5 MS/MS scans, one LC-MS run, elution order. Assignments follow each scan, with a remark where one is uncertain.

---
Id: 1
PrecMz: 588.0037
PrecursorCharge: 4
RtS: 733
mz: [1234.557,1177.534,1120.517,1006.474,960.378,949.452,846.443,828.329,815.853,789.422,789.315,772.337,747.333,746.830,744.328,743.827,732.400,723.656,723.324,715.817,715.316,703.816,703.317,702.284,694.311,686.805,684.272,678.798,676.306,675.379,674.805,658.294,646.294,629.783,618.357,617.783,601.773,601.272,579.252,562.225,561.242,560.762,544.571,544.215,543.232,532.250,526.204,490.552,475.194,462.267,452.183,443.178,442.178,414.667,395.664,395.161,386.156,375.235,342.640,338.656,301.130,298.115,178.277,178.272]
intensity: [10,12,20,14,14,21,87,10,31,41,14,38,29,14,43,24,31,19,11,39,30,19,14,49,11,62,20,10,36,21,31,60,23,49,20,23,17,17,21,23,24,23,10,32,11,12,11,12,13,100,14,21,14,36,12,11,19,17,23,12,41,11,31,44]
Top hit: HYSSSRS[Phospho]GGGGGGGGC[Carbamidomethyl]GGGGGVSSLR as its M+2 isotope (low); or HYSSS[Phospho]RSGGGGGGGGC[Carbamidomethyl]GGGGGVSSLR as its M+2 isotope (very low); or HYS[Phospho]SSRSGGGGGGGGC[Carbamidomethyl]GGGGGVSSLR as its M+2 isotope (very low); or HYSS[Phospho]SRSGGGGGGGGC[Carbamidomethyl]GGGGGVSSLR as its M+2 isotope (very low)
Taxon: Homo sapiens
Peak identities (top candidate): 375.235 y3 +SLR; 462.267 y4 +S; 618.357 y6 +GV; 675.379 y7 +G; 732.400 y8 +G; 789.422 y9 +G; 846.443 y10 +G; 1006.474 y11 +C[Carbamidomethyl]; 532.250 y12 2+ +G; 1120.517 y13 +G; 560.762 y13 2+; 1177.534 y14 +G; 1234.557 y15 +G; 617.783 y15 2+; 646.294 y16 2+ +G; 674.805 y17 2+ +G; 703.317 y18 2+ +G; 301.130 b2 +HY; 475.194 b4 +SS; 562.225 b5 +S; 694.311 y18-H2O 2+; 544.215 b5-H2O; 702.284 b16-H3PO4 2+; 703.816 y18 2+ 13C

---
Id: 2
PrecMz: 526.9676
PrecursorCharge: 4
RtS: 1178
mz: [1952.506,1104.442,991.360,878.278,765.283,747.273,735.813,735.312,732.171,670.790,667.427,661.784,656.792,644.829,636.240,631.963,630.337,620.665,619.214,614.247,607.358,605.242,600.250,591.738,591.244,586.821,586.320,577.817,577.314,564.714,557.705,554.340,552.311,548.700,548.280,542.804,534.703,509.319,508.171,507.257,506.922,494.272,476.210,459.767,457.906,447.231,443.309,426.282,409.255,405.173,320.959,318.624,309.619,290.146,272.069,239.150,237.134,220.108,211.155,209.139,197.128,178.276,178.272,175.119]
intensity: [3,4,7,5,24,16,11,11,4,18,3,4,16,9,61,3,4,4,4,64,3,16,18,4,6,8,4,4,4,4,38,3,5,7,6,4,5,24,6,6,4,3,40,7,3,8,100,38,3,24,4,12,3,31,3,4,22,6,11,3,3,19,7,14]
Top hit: VHKEC[Trioxidation]C[Carbamidomethyl]HGDLLEC[Carbamidomethyl]ADDR (high)
Monoisotopic mass: 2103.8408 Da; Error: +0.2 ppm; Cleavages seen: 10 of 16; Taxon: Bos taurus; Residues whose order the peaks leave open: V1-H2, K3-E4, C5-D9
Peak identities: 175.119 y1 +R; 290.146 y2 +D; 405.173 y3 +D; 476.210 y4 +A; 636.240 y5 +C[Carbamidomethyl]; 318.624 y5 2+; 765.283 y6 +E; 237.134 b2 +VH; 494.272 b4 +KE; 557.705 b9 2+; 614.247 b10 2+ +L; 670.790 b11 2+ +L; 735.312 b12 2+ +E; 619.214 y5-NH3; 309.619 y5-H2O 2+; 747.273 y6-H2O; 548.700 b9-H2O 2+; 605.242 b10-H2O 2+; 661.784 b11-H2O 2+; 209.139 a2; 735.813 b12 2+ 13C

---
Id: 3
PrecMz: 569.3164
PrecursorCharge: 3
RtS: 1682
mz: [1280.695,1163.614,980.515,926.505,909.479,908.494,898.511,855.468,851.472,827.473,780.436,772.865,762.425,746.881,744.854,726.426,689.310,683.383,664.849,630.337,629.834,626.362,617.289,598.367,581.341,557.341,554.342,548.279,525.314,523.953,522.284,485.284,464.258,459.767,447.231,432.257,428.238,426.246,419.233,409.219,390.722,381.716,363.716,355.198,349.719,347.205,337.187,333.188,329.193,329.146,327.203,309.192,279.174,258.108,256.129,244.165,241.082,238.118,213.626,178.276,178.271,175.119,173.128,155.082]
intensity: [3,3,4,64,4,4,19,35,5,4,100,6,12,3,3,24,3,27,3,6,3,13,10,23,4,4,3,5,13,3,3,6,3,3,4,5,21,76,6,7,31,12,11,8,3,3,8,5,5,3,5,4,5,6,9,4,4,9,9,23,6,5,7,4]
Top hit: QRVTLQEAPGTVPPGR (very high)
Monoisotopic mass: 1704.9271 Da; Error: +0.1 ppm; Cleavages seen: 11 of 15; Taxon: Saccharomyces cerevisiae; Specificity: one end was not made by the enzyme; Residues whose order the peaks leave open: Q1-T4, P14-G15
Peak identities: 175.119 y1 +R; 329.193 y3 +PG; 426.246 y4 +P; 213.626 y4 2+; 525.314 y5 +V; 626.362 y6 +T; 683.383 y7 +G; 780.436 y8 +P; 390.722 y8 2+; 851.472 y9 +A; 980.515 y10 +E; 485.284 b4; 598.367 b5 +L; 726.426 b6 +Q; 363.716 b6 2+; 855.468 b7 +E; 428.238 b7 2+; 926.505 b8 +A; 1280.695 b12; 409.219 y4-NH3; 333.188 y7-H2O 2+; 762.425 y8-H2O; 381.716 y8-H2O 2+; 581.341 b5-NH3; 419.233 b7-H2O 2+; 908.494 b8-H2O; 909.479 b8-NH3; 1163.614 b11-H2O; 827.473 a7; 898.511 a8; 155.082 int PG; 238.118 int PGT-H2O; 256.129 int PGT; 258.108 int QE; 329.146 int QEA; 355.198 int PGTV

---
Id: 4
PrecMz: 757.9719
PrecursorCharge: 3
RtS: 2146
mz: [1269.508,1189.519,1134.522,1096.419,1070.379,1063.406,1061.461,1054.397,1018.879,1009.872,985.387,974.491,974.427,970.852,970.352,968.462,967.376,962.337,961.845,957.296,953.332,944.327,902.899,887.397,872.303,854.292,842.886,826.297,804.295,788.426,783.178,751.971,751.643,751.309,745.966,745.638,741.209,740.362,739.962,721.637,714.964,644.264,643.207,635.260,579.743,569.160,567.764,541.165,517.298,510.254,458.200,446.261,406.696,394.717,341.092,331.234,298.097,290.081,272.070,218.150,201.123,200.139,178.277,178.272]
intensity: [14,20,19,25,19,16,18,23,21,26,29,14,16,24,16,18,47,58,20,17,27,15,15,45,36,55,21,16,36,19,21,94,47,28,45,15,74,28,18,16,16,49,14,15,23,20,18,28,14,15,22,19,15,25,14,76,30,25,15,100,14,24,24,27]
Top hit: no peptide assigned

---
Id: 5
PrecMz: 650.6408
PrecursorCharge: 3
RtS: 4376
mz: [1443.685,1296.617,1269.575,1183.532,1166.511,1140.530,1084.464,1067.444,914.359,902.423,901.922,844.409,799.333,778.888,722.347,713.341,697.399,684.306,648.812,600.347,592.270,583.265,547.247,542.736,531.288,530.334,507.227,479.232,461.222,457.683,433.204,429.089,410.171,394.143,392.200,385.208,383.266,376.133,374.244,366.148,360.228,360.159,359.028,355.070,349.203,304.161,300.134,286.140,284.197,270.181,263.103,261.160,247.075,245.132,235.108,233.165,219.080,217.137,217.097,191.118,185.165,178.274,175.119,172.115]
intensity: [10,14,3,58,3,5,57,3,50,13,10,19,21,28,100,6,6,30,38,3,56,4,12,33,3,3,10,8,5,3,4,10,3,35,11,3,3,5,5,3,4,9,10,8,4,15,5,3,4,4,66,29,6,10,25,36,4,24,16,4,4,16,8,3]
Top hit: FDMIFIVK[Acetyl]DDHNEER (high)
Monoisotopic mass: 1948.8989 Da; Error: +0.8 ppm; Cleavages seen: 14 of 14; Taxon: Saccharomyces cerevisiae; Residues whose order the peaks leave open: none
Peak identities: 175.119 y1 +R; 304.161 y2 +E; 433.204 y3 +E; 547.247 y4 +N; 684.306 y5 +H; 799.333 y6 +D; 914.359 y7 +D; 457.683 y7 2+; 1084.464 y8 +K[Acetyl]; 542.736 y8 2+; 1183.532 y9 +V; 592.270 y9 2+; 1296.617 y10 +I; 648.812 y10 2+; 1443.685 y11 +F; 722.347 y11 2+; 778.888 y12 2+ +I; 844.409 y13 2+ +M; 901.922 y14 2+ +D; 263.103 b2 +FD; 394.143 b3 +M; 507.227 b4 +I; 1067.444 y8-NH3; 1166.511 y9-NH3; 583.265 y9-H2O 2+; 713.341 y11-H2O 2+; 376.133 b3-H2O; 235.108 a2; 366.148 a3; 479.232 a4; 217.137 int MI-CO; 219.080 int DM-CO; 233.165 int IF-CO; 245.132 int MI; 247.075 int DM; 261.160 int IF; 270.181 int VK[Acetyl]; 286.140 int K[Acetyl]D; 360.159 int DMI; 360.228 int FIV; 374.244 int IFI; 383.266 int IVK[Acetyl]; 385.208 int VK[Acetyl]D; 392.200 int MIF; 530.334 int FIVK[Acetyl]; 902.423 y14 2+ 13C

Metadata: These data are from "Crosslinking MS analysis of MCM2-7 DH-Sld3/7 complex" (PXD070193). organism=Saccharomyces cerevisiae. Crosslinking mass spectrometry was used to check the 3D organisation of the phosphorylated MCM2-7 double hexamer bound to Sld3-Sld7, especially the flexible Sld3/7 regions, in support of cryo-EM models. A single BS3-crosslinked preparation was digested and fractionated by size exclusion chromatography, and each fraction was analysed by LC-MS/MS, with some fractions injected twice. The protein sample was treated with trypsin for digestion. Measured on Orbitrap Fusion Lumos.